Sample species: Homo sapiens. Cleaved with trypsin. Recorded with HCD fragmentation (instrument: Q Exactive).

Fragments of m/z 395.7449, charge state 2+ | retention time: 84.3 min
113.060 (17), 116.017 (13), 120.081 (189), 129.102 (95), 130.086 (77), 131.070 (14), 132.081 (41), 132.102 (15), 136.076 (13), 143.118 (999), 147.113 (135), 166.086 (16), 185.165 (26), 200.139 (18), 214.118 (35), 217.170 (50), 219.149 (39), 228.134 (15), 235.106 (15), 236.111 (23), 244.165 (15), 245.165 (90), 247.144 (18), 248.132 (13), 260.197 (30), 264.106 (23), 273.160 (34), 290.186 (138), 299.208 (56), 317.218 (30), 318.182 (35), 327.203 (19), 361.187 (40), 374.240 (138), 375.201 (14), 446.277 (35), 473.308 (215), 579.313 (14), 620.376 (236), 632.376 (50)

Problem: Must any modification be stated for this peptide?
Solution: Yes, the peptide bears carbamidomethylation on the N-terminus.

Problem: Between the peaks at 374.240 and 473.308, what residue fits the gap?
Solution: The gap is 99.068, which matches valine (V), residue mass 99.068.

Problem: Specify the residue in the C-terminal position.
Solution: It is lysine (K).

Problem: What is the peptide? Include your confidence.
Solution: [Carbamidomethyl]-LFVGGIK - 0.90

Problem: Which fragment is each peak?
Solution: y(1) 147.113 | y(2) 260.197 | y(3) 317.218 | y(4) 374.240 | y(5) 473.308 | y(6) 620.376 | b(2) 318.182 | y(1)-H2O 129.102 | y(1)-NH3 130.086 | y(3)-H2O 299.208 | a(1) 143.118 | a(2) 290.186 | internal VGG 214.118 | internal FV-CO 219.149 | internal GGI 228.134 | internal FV 247.144 | internal VGGI 327.203 | internal FVGG 361.187 | immonium F 120.081

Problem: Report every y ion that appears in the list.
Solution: y1, y2, y3, y4, y5 and y6.

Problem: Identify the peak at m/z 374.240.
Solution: m/z 374.240 is assigned as y(4), that is, the last 4 residues (GGIK), charge 1+.

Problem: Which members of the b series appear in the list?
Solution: b2.